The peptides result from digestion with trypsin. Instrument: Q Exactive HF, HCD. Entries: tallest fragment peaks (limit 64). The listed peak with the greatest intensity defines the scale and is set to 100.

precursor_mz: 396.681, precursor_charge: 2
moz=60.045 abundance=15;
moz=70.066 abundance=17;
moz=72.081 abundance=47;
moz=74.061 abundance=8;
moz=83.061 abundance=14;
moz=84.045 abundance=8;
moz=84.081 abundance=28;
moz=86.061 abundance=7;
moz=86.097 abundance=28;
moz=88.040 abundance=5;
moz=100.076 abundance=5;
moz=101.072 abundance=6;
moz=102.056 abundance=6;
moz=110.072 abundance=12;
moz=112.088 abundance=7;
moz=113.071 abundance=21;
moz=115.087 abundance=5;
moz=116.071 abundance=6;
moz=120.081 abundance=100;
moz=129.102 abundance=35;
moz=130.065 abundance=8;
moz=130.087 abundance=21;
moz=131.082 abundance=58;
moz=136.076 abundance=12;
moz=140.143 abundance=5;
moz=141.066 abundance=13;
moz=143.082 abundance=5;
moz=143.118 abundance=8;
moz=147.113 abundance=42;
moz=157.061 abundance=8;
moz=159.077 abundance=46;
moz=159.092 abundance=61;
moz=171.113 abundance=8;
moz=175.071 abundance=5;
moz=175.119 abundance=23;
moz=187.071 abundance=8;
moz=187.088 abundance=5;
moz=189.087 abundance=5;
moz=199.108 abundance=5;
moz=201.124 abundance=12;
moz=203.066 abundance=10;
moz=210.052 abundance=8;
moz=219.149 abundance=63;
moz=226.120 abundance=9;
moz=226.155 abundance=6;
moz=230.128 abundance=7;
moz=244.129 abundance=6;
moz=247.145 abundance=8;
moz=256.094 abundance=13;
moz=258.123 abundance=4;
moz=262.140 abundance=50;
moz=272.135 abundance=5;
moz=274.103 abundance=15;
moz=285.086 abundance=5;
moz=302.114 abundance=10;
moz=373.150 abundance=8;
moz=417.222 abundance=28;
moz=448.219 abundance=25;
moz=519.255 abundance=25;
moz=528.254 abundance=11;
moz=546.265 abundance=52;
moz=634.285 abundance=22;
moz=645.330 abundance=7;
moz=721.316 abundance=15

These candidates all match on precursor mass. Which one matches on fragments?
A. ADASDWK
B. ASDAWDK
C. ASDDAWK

B, i.e. ASDAWDK.

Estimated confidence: 99%
Interpreted peaks: 60.045 -> Imm-S | 84.081 -> Imm-K-NH3 | 88.040 -> Imm-D | 129.102 -> y1-H2O | 130.087 -> y1-NH3 | 131.082 -> a2 | 141.066 -> b2-H2O | 147.113 -> y1 | 159.077 -> b2 | 159.092 -> Imm-W | 244.129 -> y2-H2O | 256.094 -> b3-H2O | 262.140 -> y2 | 274.103 -> b3 | 373.150 -> DAW internal | 448.219 -> y3 | 519.255 -> y4 | 634.285 -> y5 | 721.316 -> y6